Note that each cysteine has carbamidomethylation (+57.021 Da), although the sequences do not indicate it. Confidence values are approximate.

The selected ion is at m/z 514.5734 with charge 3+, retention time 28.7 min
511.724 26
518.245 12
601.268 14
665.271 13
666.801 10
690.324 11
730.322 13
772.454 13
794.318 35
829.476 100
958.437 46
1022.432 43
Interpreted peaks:
511.724 → y(8)(2+)
518.245 → y(4)
665.271 → y(5)
730.322 → y(6)-CH4SO
794.318 → y(6)
958.437 → y(8)-CH4SO
1022.432 → y(8)
Candidate: YGSVIDIEM(ox)SM(ox)HK 90%
Elemental formula: C65H104N16O23S2 | Monoisotopic mass: 1540.6902 Da | Precursor mass error: +5.3 ppm | Explained intensity: 56% | Bonds covered: 4 of 12 | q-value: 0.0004

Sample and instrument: The sample was taken from Arabidopsis thaliana. Recorded for this sample: strain: Col-0; time: 2.5 weeks growth; medium: soil, 16 hour photoperiod. Enzyme used for proteolysis: trypsin. Mass spectrometer used: Q Exactive.